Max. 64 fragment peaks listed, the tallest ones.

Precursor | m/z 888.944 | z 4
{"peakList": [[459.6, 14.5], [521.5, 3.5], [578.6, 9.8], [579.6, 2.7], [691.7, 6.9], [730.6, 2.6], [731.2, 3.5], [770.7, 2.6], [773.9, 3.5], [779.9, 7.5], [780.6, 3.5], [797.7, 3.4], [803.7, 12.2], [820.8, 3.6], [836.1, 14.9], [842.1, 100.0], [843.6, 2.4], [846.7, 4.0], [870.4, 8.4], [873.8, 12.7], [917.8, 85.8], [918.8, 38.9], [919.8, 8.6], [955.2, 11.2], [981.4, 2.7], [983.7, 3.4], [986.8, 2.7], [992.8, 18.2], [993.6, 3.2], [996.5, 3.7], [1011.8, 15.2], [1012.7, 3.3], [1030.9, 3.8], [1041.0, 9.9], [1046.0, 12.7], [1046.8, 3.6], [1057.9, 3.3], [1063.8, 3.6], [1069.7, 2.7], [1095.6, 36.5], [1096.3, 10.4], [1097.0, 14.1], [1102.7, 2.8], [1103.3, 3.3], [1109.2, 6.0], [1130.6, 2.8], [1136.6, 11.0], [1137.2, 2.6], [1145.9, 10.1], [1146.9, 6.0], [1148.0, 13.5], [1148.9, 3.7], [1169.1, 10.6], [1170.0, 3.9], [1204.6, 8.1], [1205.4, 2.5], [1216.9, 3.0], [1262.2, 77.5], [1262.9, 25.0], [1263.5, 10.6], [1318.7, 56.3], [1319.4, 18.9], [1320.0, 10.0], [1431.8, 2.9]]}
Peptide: VESGTGTVGISDHAQ[+0.9840]HELGDVVFADLPEIGSSVTK
Confidence: 70%
Peak labels: b25^3 842.1, y9 917.8, b25^2 1262.2, b26^2 1318.7, y9 13C 918.8, b22^2 1095.6, b29^3 992.8, b30^3 1011.8, y9^2 459.6, y22-H2O^2 1148.0, b21^2 1046.0, b24^3 803.7, b28^3 955.2, b34^3 1136.6, b23^2 1169.1, b24^2 1204.6, b20^2 996.5, b8 731.2, b28^2 1431.8

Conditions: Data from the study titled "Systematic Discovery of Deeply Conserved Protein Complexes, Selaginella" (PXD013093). Organism of origin: Selaginella moellendorffii. Digestion enzyme: trypsin. Instrument for these spectra: Orbitrap Fusion Lumos. Fragment masses are of low resolution, good to about 0.5 m/z.